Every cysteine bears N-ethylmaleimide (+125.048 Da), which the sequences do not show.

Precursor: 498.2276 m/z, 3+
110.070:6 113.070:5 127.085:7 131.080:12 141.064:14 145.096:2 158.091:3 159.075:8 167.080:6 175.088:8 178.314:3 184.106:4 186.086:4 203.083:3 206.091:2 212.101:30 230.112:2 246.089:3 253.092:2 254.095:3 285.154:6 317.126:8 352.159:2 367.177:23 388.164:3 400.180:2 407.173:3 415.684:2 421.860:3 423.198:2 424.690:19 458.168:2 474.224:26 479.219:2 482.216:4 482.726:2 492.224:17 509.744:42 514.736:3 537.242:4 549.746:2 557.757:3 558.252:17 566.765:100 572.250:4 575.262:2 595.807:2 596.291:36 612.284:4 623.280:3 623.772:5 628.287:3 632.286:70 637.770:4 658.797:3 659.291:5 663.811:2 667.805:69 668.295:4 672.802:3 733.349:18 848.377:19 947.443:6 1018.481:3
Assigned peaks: 596.291 [y6+]; 733.349 [y7+]; 367.177 [y7++]; 848.377 [y8+]; 424.690 [y8++]; 947.443 [y9+]; 474.224 [y9++]; 1018.481 [y10+]; 509.744 [y10++]; 566.765 [y11++]; 632.286 [y12++]; 421.860 [y12+++]; 667.805 [y13++]; 479.219 [y14+++]; 159.075 [b2+]; 230.112 [b3+]; 158.091 [y1-NH3+]; 482.216 [y5-NH3+]; 415.684 [y8-H2O++]; 557.757 [y11-H2O++]; 558.252 [y11-NH3++]; 623.280 [y12-H2O++]; 623.772 [y12-NH3++]; 658.797 [y13-H2O++]; 659.291 [y13-NH3++]; 141.064 [b2-H2O+]; 212.101 [b3-H2O+]; 458.168 [b5-NH3+]; 131.080 [a2+]; 492.224 [prec-H2O+++]; 175.088 [int(AM-CO)]; 186.086 [int(NA)]; 203.083 [int(AM)]; 246.089 [int(MN)]; 253.092 [int(DH)]; 285.154 [int(NAV)]; 317.126 [int(AMN)]; 352.159 [int(VDH)]; 388.164 [int(AMNA)]; 400.180 [int(NAVD)]; 423.198 [int(AVDH)]; 110.070 [immonium H]
Best hit: GTAMNAVDHPH(ox)GGGR
Conf.: 65%
Also possible: GTAMNAVDHP(ox)HGGGR (prob. 5%); another sequence or form (prob. 30%)
Positional isomers that this scan does not fully resolve.

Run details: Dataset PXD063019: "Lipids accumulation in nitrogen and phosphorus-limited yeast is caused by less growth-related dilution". Organisms in this study: Yarrowia lipolytica and Rhodotorula toruloides. Experimental condition: strain: IFO0880; material: cells; method: label-free data-dependent acquisition, Orbitrap Fusion Lumos. The protein sample was treated with trypsin for digestion. Ion dissociation was performed by HCD.